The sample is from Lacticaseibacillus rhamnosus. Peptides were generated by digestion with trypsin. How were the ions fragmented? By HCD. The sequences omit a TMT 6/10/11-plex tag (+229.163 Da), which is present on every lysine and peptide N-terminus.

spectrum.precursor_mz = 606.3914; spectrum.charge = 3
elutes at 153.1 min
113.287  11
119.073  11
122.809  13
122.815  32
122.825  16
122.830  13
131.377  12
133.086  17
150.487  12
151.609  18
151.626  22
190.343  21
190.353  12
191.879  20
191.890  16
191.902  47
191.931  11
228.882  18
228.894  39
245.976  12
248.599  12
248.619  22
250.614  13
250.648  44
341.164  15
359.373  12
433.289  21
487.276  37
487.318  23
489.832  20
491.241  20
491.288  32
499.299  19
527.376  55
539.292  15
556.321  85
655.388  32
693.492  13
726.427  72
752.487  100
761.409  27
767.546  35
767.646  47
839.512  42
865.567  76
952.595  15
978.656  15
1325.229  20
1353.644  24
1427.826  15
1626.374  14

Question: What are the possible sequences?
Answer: IAIPAGLILAVGAGPVR (confidence 0.99)

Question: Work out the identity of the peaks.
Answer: 752.49 = b_6, 556.32 = y_6, 865.57 = b_7, 726.43 = y_8, 527.38 = b_3, 839.51 = y_9, 655.39 = y_7, 499.30 = y_5, 539.29 = y_6-NH3, 952.60 = y_10, 978.66 = b_8